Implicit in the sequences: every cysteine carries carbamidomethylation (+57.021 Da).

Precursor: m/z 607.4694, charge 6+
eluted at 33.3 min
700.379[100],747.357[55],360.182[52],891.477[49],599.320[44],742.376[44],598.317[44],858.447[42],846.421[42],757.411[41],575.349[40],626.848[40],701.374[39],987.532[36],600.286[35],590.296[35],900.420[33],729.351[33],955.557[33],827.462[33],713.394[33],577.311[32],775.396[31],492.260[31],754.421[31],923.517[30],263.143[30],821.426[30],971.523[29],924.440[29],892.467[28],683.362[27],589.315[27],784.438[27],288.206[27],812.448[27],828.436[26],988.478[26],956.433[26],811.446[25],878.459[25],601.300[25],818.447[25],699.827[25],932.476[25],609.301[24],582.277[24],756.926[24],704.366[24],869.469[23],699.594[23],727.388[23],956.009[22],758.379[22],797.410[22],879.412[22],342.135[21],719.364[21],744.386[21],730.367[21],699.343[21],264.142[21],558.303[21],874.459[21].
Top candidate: TIHM[Oxidation]TFVPDEEVGGHQGM[Oxidation]ELFVQRPEFHALR
Match probability: 0.90
Modifications: oxidation on M4 and oxidation on M18; Theoretical neutral mass: 3638.7399 Da; Mass error: +9.0 ppm; Intensity explained: 30%; Protein: Aminoacylase-1 (ACY1, Q03154); Precursor neutral mass: 3638.773 Da
Annotation: 288.206 (y2+); 577.311 (y9++); 582.277 (b5-H2O+); 600.286 (b5+); 626.848 (y10++); 700.379 (y11++); 704.366 (y17+++); 729.351 (b6-H2O+); 742.376 (y19+++); 747.357 (b6+); 756.926 (y12++); 775.396 (y20+++); 812.448 (y13-H2O++); 846.421 (b7+); 869.469 (y7+); 924.440 (b24+++)

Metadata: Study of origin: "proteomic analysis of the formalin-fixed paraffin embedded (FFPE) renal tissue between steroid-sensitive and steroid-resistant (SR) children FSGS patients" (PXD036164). The sample was obtained from Homo sapiens. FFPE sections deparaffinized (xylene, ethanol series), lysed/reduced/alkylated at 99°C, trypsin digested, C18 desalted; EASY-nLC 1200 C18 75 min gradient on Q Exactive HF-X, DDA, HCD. Recorded for this sample: material: kidney biopsy, formalin-fixed paraffin-embedded; clinical group: focal segmental glomerulosclerosis (children). The proteins were cleaved with trypsin. Frag. method: HCD.